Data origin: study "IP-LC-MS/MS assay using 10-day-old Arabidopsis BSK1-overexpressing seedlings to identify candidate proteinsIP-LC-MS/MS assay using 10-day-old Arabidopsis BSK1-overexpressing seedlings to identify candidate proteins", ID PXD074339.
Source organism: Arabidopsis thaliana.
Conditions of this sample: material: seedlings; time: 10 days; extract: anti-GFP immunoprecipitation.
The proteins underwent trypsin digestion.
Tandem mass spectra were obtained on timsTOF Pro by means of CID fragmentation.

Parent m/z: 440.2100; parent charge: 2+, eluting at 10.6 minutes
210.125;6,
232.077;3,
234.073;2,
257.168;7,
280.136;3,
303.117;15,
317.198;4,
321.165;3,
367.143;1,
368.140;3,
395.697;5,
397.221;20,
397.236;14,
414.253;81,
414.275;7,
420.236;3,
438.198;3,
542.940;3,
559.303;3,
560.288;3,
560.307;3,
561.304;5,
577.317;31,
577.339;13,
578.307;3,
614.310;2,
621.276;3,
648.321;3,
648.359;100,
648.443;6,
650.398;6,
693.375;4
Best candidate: AC[+57.0215]AYPAAR - confident
Calculated monoisotopic mass: 878.4069 Da
Mass error: -1.6 ppm
Neutral mass: 878.405 Da
Residues whose order the peaks leave open: A1-C2, A6-R8
Matched peaks: 317.198 (y3) | 414.253 (y4) | 577.317 (y5) | 648.359 (y6) | 232.077 (b2) | 303.117 (b3) | 397.221 (y4-NH3) | 560.288 (y5-NH3)